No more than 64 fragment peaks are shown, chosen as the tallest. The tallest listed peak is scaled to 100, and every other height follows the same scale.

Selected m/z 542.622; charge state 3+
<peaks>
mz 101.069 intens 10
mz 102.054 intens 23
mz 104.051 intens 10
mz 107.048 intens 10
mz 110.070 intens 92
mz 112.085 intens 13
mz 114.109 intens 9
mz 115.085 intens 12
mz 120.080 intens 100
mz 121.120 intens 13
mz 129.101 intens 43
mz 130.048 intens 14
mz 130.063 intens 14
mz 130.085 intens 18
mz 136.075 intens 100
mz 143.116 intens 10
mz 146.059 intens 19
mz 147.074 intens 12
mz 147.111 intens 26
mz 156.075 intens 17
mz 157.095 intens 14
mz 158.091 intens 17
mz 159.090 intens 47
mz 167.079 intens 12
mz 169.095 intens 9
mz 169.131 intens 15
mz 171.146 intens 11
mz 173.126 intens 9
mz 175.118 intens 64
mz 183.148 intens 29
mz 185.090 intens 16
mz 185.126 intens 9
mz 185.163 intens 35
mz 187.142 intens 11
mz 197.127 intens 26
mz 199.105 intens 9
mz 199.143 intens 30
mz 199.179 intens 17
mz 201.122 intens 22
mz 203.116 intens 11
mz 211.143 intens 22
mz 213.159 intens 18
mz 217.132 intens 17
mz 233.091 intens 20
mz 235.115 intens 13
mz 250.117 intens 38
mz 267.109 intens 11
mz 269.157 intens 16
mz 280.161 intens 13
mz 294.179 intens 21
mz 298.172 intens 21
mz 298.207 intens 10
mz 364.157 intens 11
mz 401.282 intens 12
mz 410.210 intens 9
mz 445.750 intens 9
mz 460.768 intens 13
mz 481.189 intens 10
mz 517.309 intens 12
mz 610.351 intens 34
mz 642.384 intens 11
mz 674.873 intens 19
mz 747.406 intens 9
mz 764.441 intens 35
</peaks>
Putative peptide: NYEWLRPHEIIR - 0.99
Modifications: none; Molecular formula: C75H112N22O19; Monoisotopic mass: 1624.8474 Da; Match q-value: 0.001
Peaks accounted for:
102.054 → imm(E)
110.070 → imm(H)
112.085 → imm(R-NH3)
136.075 → imm(Y)
158.091 → y(1)-NH3
159.090 → imm(W)
175.118 → y(1)
250.117 → a(2)
364.157 → internal-PHE
401.282 → y(3)
460.768 → y(7) 2+
517.309 → y(8) 2+
610.351 → y(9) 2+
674.873 → y(10) 2+
747.406 → y(6)-NH3
764.441 → y(6)

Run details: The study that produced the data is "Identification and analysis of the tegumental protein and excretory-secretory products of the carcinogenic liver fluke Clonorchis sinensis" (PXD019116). The study's record names Rattus norvegicus and Clonorchis sinensis. Digest: trypsin. MS used: LTQ Orbitrap Elite.